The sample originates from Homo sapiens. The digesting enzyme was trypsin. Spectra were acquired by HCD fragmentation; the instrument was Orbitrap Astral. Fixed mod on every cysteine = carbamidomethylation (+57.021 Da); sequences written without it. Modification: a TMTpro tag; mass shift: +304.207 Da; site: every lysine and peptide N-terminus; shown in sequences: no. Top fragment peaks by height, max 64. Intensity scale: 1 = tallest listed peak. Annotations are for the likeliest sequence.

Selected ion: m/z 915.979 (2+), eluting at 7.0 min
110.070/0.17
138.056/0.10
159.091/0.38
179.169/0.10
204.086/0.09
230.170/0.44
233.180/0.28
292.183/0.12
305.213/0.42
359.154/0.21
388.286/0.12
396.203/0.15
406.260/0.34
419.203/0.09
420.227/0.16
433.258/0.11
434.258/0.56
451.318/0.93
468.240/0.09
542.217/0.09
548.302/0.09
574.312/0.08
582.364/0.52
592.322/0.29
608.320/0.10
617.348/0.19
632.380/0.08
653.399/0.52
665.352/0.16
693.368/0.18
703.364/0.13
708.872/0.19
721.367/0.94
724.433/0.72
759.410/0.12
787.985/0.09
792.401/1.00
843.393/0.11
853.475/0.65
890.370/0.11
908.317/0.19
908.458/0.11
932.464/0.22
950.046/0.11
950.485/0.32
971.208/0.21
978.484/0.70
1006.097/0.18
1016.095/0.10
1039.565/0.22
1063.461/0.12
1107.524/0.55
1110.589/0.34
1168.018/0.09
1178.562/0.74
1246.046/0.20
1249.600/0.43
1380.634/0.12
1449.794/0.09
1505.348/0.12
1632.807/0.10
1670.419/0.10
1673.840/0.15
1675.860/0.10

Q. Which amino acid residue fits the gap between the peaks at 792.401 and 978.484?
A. Peak-to-peak difference 186.083; matches tryptophan (W), residue mass 186.079.

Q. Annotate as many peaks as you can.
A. y1 +K 451.318 | y2 +M 582.364 | y3 +A 653.399 | y4 +A 724.433 | y5 +E 853.475 | y6 +W 1039.565 | y7 +A 1110.589 | b1 +E 434.258 | b3 +GT 592.322 | b4 +E 721.367 | b5 +A 792.401 | b6 +W 978.484 | b7 +E 1107.524 | b8 +A 1178.562 | b9 +A 1249.600 | b10 +M 1380.634 | b3-H2O 574.312 | b4-H2O 703.364 | a1 406.260 | a4 693.368 | a6 950.485 | int GTEA 359.154 | imm. W 159.091 | whole tag 305.213

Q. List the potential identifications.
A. EGTEAWEAAMK - 99%

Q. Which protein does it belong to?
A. Cytoplasmic dynein 1 heavy chain 1 (DYNC1H1, Q14204), residues 541 to 551.

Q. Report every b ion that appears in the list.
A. b1, b3, b4, b5, b6, b7, b8, b9 and b10.